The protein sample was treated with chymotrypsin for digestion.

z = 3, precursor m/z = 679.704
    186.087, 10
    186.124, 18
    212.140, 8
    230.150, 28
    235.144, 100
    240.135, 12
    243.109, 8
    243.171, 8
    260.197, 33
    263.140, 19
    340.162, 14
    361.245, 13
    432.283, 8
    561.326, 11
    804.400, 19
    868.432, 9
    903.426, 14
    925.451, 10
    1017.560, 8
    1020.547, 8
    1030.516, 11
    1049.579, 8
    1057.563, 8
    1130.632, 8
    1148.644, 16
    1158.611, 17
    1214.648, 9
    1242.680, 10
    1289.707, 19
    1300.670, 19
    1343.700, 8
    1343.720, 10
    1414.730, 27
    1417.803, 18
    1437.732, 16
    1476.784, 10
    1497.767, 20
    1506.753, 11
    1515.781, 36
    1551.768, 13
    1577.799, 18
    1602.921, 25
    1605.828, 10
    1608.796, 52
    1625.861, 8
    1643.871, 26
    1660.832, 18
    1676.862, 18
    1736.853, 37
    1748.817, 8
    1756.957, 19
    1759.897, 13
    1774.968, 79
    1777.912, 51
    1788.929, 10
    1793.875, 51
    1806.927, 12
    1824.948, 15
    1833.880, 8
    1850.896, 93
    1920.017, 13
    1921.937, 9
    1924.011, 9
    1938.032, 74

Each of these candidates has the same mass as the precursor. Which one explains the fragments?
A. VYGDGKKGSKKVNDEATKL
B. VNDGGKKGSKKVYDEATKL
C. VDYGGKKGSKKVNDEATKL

A, namely VYGDGKKGSKKVNDEATKL.

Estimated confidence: almost certain, 99%
Identified fragments:
m/z 260.197: y2
m/z 361.245: y3
m/z 432.283: y4
m/z 561.326: y5
m/z 1017.560: y9
m/z 1289.707: y12
m/z 1417.803: y13
m/z 1602.921: y15
m/z 1774.968: y17
m/z 1938.032: y18
m/z 263.140: b2
m/z 1020.547: b10
m/z 1148.644: b11
m/z 1476.784: b14
m/z 1605.828: b15
m/z 1676.862: b16
m/z 1777.912: b17
m/z 243.171: y2-NH3
m/z 1756.957: y17-H2O
m/z 1920.017: y18-H2O
m/z 1130.632: b11-H2O
m/z 1759.897: b17-H2O
m/z 235.144: a2
m/z 186.124: int. GK
m/z 212.140: int. TK-H2O
m/z 230.150: int. TK